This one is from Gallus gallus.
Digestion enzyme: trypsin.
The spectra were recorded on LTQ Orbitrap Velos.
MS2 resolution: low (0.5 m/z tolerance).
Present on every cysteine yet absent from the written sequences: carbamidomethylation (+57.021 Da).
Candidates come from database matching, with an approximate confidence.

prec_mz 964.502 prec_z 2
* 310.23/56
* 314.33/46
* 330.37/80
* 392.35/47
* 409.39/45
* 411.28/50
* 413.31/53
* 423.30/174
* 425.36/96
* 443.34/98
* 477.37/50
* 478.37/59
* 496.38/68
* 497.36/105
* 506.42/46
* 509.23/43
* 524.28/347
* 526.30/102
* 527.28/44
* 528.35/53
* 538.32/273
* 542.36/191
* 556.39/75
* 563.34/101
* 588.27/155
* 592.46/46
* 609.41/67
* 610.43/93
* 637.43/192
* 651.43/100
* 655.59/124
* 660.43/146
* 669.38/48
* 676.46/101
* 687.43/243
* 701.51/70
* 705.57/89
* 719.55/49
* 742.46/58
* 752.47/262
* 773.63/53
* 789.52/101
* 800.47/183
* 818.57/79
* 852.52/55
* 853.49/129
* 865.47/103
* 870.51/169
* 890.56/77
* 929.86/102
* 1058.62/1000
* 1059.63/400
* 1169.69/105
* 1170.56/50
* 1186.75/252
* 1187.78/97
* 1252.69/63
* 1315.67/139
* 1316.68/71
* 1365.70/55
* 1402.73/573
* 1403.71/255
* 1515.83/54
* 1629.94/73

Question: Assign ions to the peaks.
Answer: 413.31 -> b4, 509.23 -> b5-NH3, 526.30 -> b5, 527.28 -> b5 isotope, 563.34 -> y5, 676.46 -> y6, 742.46 -> b7, 789.52 -> y7, 852.52 -> b8-H2O, 853.49 -> b8-NH3, 870.51 -> b8, 890.56 -> y8, 1058.62 -> y10, 1059.63 -> y10 isotope, 1169.69 -> y11-NH3, 1170.56 -> y11-NH3 isotope, 1186.75 -> y11, 1187.78 -> y11 isotope, 1252.69 -> b12, 1315.67 -> y12, 1316.68 -> y12 isotope, 1365.70 -> b13, 1402.73 -> y13, 1403.71 -> y13 isotope, 1515.83 -> y14, 1629.94 -> y15

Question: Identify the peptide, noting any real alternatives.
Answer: AQVNISEQPATLLTEEGK
Conf.: confident, 99%
Other candidates: n/a

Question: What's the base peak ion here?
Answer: That's y10 at m/z 1058.62, in other words the last 10 residues (PATLLTEEGK), charge 1+.

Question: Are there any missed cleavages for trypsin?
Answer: None were missed.